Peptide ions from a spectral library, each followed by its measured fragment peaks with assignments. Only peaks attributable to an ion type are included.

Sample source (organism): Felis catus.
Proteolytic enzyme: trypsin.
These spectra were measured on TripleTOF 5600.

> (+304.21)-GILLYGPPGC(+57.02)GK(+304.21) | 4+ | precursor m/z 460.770
mass=127.086 | y=11 | assignment=int. GP-CO
mass=133.042 | y=4 | assignment=imm. C(cam)
mass=136.074 | y=32 | assignment=imm. Y
mass=155.080 | y=12 | assignment=int. GP
mass=195.113 | y=5 | assignment=int. PP
mass=315.115 | y=5 | assignment=int. PGC(+57.02)
mass=362.229 | y=100 | assignment=b1
mass=447.329 | y=16 | assignment=a2
mass=451.318 | y=27 | assignment=y1
mass=475.318 | y=50 | assignment=b2
mass=508.341 | y=18 | assignment=y2
mass=560.409 | y=6 | assignment=a3
mass=588.399 | y=33 | assignment=b3
mass=668.376 | y=6 | assignment=y3
mass=725.406 | y=5 | assignment=y4
mass=822.442 | y=11 | assignment=y5
Match probability: 99%

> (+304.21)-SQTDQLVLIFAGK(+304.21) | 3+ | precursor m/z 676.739
mass=305.208 | y=38 | assignment=cleaved tag
mass=451.316 | y=100 | assignment=y1
mass=508.333 | y=50 | assignment=y2
mass=579.364 | y=30 | assignment=y3
mass=726.434 | y=20 | assignment=y4
mass=736.370 | y=35 | assignment=b4
mass=864.429 | y=69 | assignment=b5
mass=977.511 | y=42 | assignment=b6
mass=1076.591 | y=28 | assignment=b7
Match probability: 99%

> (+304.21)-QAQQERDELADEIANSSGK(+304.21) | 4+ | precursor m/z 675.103
mass=102.055 | y=4 | assignment=imm. E
mass=186.087 | y=4 | assignment=int. AN
mass=202.083 | y=5 | assignment=int. NS
mass=245.077 | y=8 | assignment=int. DE
mass=305.210 | y=8 | assignment=cleaved tag
mass=405.276 | y=4 | assignment=a1
mass=433.270 | y=31 | assignment=b1
mass=451.318 | y=13 | assignment=y1
mass=504.308 | y=10 | assignment=b2
mass=508.339 | y=41 | assignment=y2
mass=595.373 | y=27 | assignment=y3
mass=632.360 | y=9 | assignment=b3
mass=682.402 | y=17 | assignment=y4
mass=760.433 | y=4 | assignment=b4
mass=779.424 | y=7 | assignment=y5-NH3
mass=796.444 | y=13 | assignment=y5
mass=850.427 | y=6 | assignment=b12-H2O 2+
mass=850.471 | y=5 | assignment=y6-NH3
mass=867.483 | y=7 | assignment=y6
mass=889.476 | y=4 | assignment=b5
mass=1160.594 | y=12 | assignment=b7
mass=1261.644 | y=9 | assignment=a8
mass=1289.641 | y=32 | assignment=b8
mass=1374.732 | y=5 | assignment=a9
mass=1402.728 | y=22 | assignment=b9
mass=1473.763 | y=15 | assignment=b10
mass=1571.763 | y=8 | assignment=b11-NH3
mass=1588.788 | y=100 | assignment=b11
mass=1689.834 | y=16 | assignment=a12
mass=1717.835 | y=71 | assignment=b12
Match probability: 99%

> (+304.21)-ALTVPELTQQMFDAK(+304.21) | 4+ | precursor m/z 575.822
mass=305.209 | y=36 | assignment=cleaved tag
mass=326.168 | y=14 | assignment=int. VPE
mass=340.187 | y=23 | assignment=int. PEL
mass=376.247 | y=100 | assignment=b1
mass=441.232 | y=13 | assignment=int. PELT
mass=451.316 | y=89 | assignment=y1
mass=489.334 | y=42 | assignment=b2
mass=522.350 | y=21 | assignment=y2
mass=569.290 | y=9 | assignment=int. PELTQ
mass=572.367 | y=100 | assignment=b3-H2O
mass=590.377 | y=29 | assignment=b3
mass=671.440 | y=12 | assignment=b4-H2O
mass=689.447 | y=17 | assignment=b4
mass=784.445 | y=11 | assignment=y4
Match probability: 99%